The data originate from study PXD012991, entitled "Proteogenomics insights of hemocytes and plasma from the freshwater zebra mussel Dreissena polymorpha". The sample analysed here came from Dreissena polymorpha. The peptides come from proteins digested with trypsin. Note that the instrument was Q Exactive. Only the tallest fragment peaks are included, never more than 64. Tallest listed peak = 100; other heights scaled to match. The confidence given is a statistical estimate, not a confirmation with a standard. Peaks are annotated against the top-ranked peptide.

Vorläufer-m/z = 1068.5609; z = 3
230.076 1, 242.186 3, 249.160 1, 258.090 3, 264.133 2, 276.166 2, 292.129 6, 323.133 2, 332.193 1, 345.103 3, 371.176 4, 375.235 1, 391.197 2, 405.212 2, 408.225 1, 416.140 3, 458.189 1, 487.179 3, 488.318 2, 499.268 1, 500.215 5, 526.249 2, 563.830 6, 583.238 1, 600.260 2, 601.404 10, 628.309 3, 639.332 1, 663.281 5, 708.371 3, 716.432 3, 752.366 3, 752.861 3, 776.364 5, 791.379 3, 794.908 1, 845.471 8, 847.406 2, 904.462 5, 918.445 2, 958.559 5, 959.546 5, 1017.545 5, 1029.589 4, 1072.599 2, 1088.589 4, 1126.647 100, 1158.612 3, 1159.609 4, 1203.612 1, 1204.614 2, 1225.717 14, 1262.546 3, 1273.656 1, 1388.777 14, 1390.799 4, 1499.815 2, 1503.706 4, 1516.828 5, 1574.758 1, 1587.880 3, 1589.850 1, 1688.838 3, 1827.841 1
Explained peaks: {"internal ND": 230.076, "b2": 242.186, "internal PC(+57.02)": 258.090, "internal QY-28": 264.133, "y2": 276.166, "internal QY": 292.129, "internal NDD": 345.103, "internal PC(+57.02)I": 371.176, "y3": 375.235, "internal QYV": 391.197, "internal ANDD": 416.140, "internal NDDL": 458.189, "y4": 488.318, "b4": 499.268, "internal PC(+57.02)IE": 500.215, "internal PALED": 526.249, "y10^2": 563.830, "y5": 601.404, "internal PALEDI": 639.332, "internal PC(+57.02)IEY": 663.281, "y6": 716.432, "b13^2": 752.366, "b13^2 isotope": 752.861, "internal PC(+57.02)IEYI": 776.364, "y7": 845.471, "b7": 904.462, "y8": 958.559, "b8": 1017.545, "y9": 1029.589, "b9": 1088.589, "y10": 1126.647, "b10": 1159.609, "y11": 1225.717, "b11": 1273.656, "y12": 1388.777, "y13-17": 1499.815, "b13": 1503.706, "y13": 1516.828, "y14": 1587.880}
Candidates:
1. IKPC(+57.02)IEYIAANDDLAQYVPALEDIIVTR - 0.99
Elemental formula: C144H231N35O45S | Theoretical neutral mass: 3202.6584 Da | Mass error: +0.8 ppm | Matched intensity: 83% | Cleavages seen: 21 of 27 | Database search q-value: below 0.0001 | Source protein: Eukaryotic translation initiation factor 3 subunit A (DPMN_164992, A0A9D4EW33) | Position in protein: 407-434 | Organism: Dreissena polymorpha